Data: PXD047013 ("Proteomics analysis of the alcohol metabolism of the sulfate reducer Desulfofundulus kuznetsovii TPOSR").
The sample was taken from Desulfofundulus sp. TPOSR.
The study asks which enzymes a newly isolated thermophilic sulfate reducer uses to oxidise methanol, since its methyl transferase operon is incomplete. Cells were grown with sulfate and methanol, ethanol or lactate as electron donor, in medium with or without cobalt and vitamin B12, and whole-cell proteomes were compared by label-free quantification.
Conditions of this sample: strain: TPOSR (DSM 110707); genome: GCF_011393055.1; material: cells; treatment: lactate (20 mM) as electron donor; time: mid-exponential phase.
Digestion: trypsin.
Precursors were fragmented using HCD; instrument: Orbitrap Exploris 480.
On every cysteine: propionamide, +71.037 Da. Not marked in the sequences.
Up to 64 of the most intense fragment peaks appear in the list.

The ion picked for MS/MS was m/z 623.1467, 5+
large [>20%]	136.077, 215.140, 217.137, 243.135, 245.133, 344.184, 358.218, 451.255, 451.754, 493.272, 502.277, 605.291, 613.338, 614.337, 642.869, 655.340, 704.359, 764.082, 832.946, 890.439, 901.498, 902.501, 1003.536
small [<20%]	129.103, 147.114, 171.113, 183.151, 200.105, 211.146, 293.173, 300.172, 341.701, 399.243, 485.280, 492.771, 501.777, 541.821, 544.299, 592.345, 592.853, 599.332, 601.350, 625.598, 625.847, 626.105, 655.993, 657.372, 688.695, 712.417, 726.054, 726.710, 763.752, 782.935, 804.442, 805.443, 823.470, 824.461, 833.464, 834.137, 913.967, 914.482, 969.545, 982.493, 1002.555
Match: AQEKGVPLILVHYDTYTTIEKISHLSR
Confidence: secure
Modified residues: none | Calculated mass: 3110.6764 Da | Precursor mass error: +6.6 ppm | Bond coverage: 13 of 26 | Precursor neutral mass: 3110.697 Da | Order not shown by the fragments: A1-Q2, E3-V6, P7-L8, L10-V11, Y13-T15, E20-K21, S23-R27
Identified fragments:
599.332,y5
300.172,y5 2+
712.417,y6
969.545,y8
485.280,y8 2+
541.821,y9 2+
592.345,y10 2+
642.869,y11 2+
913.967,y15 2+
982.493,y16 2+
655.340,y16 3+
726.054,y18 3+
763.752,y19 3+
200.105,b2
613.338,b6
823.470,b8
832.946,b15 2+
914.482,b16 2+
805.443,b8-H2O
136.077,immonium Y
764.082,y19 3+ M+1
Probable second peptide in the scan: LETPFGPAWVK [z=2] - y1 147.114, b2 243.135, b3 344.184, y6 657.372, y7 804.442, y8 901.498